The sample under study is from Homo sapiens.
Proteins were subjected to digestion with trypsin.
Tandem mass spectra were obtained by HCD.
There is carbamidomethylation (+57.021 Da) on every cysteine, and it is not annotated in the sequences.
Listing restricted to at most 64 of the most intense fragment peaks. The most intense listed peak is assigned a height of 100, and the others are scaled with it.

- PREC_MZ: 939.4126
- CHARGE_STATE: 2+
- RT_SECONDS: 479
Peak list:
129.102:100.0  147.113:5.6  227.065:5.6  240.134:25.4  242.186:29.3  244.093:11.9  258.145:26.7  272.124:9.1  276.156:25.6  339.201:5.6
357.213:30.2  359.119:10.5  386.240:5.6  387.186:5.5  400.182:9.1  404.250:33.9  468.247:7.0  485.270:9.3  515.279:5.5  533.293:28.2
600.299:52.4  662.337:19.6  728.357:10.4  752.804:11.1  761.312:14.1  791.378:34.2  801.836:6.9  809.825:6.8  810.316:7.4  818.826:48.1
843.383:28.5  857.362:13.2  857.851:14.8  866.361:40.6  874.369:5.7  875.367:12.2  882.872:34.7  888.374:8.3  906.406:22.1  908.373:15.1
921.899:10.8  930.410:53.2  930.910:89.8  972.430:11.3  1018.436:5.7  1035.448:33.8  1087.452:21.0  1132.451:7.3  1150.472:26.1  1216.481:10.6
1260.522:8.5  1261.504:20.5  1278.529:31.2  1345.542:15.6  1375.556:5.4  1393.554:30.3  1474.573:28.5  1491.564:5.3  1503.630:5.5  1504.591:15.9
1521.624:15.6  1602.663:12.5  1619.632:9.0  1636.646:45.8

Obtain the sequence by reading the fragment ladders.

Precursor m/z 939.4126, charge 2+, neutral mass 1876.811 Da.

y-ion ladder, read starting at the C-terminus, from H2O plus a proton (19.018):
y1 147.113: +128.095 = K
y2 276.156: +129.043 = E
y3 404.250: +128.094 = K
y4 533.293: +129.043 = E
y5 662.337: +129.044 = E
y6 791.378: +129.041 = E
y7 906.406: +115.028 = D
y8 1035.448: +129.042 = E
y9 1150.472: +115.024 = D
y10 1278.529: +128.057 = Q
y11 1393.554: +115.025 = D
y12 1521.624: +128.070 = Q
y13 1636.646: +115.022 = D
MH+ exceeds the last y ion by 241.17, corresponding to a gap (could be K + L/I, in either order)

The b ladder begins at 1.007 (a proton) and is read from the N-terminus:
b2 242.186: +241.179 = a gap (could be K + L/I, in either order)
b3 357.213: +115.027 = D
b4 485.270: +128.057 = Q
b5 600.299: +115.029 = D
b6 728.357: +128.058 = Q
b7 843.383: +115.026 = D
b8 972.430: +129.047 = E
b9 1087.452: +115.022 = D
b11 1345.542: +258.090 = a mass that would fit E + E
b12 1474.573: +129.031 = E
b13 1602.663: +128.090 = K
MH+ - H2O - last b ion: 257.14 = a gap (could be E + K, or R + T, in either order)

Result: <gap 241.179>DQDQDEDEEEKEK, incomplete where a mass is shown.

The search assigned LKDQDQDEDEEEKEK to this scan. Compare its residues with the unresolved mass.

241.179 = LK (calculated 241.179)
Peptide mass: 1876.817 Da (calculated).

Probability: 90%
Peak labels: 129.102 -> y1-H2O | 147.113 -> y1 | 242.186 -> b2 | 244.093 -> int. DQ | 258.145 -> y2-H2O | 276.156 -> y2 | 339.201 -> b3-H2O | 357.213 -> b3 | 359.119 -> int. DQD | 386.240 -> y3-H2O | 387.186 -> int. EEK | 404.250 -> y3 | 468.247 -> b4-NH3 | 485.270 -> b4 | 515.279 -> y4-H2O | 533.293 -> y4 | 600.299 -> b5 | 662.337 -> y5 | 728.357 -> b6 | 752.804 -> y12-NH3²⁺ | 761.312 -> y12²⁺ | 791.378 -> y6 | 801.836 -> b13²⁺ | 809.825 -> y13-H2O²⁺ | 810.316 -> y13-NH3²⁺ | 818.826 -> y13²⁺ | 843.383 -> b7 | 857.362 -> b14-H2O²⁺ | 857.851 -> b14-NH3²⁺ | 866.361 -> b14²⁺ | 874.369 -> y14-NH3²⁺ | 882.872 -> y14²⁺ | 906.406 -> y7 | 930.410 -> p-H2O²⁺ | 930.910 -> p-NH3²⁺ | 972.430 -> b8 | 1035.448 -> y8 | 1087.452 -> b9 | 1132.451 -> y9-H2O | 1150.472 -> y9 | 1260.522 -> y10-H2O | 1261.504 -> y10-NH3 | 1278.529 -> y10 | 1345.542 -> b11 | 1375.556 -> y11-H2O | 1393.554 -> y11 | 1474.573 -> b12 | 1504.591 -> y12-NH3 | 1521.624 -> y12 | 1602.663 -> b13 | 1619.632 -> y13-NH3 | 1636.646 -> y13